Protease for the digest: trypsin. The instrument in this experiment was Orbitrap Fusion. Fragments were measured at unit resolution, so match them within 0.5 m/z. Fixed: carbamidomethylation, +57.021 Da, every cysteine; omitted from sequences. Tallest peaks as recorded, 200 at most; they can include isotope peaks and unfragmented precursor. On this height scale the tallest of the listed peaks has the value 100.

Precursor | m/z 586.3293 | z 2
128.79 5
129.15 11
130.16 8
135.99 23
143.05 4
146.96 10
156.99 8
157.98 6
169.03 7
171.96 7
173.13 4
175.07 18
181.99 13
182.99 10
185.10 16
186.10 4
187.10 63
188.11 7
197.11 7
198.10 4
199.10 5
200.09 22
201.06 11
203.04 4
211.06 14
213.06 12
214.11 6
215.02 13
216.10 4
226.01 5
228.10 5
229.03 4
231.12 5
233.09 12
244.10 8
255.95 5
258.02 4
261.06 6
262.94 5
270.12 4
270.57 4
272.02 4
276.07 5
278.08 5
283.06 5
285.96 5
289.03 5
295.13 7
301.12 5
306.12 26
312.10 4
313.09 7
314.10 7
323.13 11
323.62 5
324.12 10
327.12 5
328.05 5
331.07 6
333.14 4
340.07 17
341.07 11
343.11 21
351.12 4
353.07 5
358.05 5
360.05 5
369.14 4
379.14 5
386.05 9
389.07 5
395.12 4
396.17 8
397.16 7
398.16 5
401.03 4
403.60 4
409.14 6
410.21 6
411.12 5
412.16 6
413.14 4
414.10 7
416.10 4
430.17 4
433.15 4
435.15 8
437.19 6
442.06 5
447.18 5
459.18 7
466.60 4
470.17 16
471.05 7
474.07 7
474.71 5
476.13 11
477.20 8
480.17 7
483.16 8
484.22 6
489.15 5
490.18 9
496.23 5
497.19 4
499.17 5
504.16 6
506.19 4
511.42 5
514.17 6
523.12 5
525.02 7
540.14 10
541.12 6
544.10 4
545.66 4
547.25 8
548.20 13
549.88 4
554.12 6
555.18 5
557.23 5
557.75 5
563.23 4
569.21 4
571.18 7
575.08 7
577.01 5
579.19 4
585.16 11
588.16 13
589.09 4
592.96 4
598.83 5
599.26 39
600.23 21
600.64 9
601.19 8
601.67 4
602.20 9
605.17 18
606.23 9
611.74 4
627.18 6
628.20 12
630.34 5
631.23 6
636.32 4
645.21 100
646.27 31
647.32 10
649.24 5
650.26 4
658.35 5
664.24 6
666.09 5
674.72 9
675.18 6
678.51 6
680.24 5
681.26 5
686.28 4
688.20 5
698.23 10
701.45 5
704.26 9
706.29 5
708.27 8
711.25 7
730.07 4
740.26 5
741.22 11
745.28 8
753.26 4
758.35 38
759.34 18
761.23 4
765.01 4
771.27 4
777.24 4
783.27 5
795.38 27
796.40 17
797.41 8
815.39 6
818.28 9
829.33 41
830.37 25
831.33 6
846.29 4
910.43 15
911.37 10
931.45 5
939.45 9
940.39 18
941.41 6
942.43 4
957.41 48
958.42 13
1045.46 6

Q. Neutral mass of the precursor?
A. Taking the proton mass 1.00728 off the m/z and then multiplying by 2 gives 1170.644 Da.

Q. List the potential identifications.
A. TIQALPIEMR
ID confidence: very strong, 99%

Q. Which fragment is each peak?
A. 175.07: y1, 306.12: y2, 435.15: y3, 548.20: y4, 645.21: y5, 323.13: y5++, 758.35: y6, 829.33: y7, 957.41: y8, 215.02: b2, 343.11: b3, 414.10: b4, 156.99: y1-H2O, 628.20: y5-NH3, 939.45: y8-H2O, 940.39: y8-NH3, 396.17: b4-H2O, 187.10: a2, 646.27: y5 13C, 759.34: y6 13C, 830.37: y7 13C, 941.41: y8-NH3 13C, 958.42: y8 13C

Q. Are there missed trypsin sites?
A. No missed cleavages.

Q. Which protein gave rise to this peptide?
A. Methyltransferase type 12 (Tery_3813, Q10Y16), residues 139 to 148.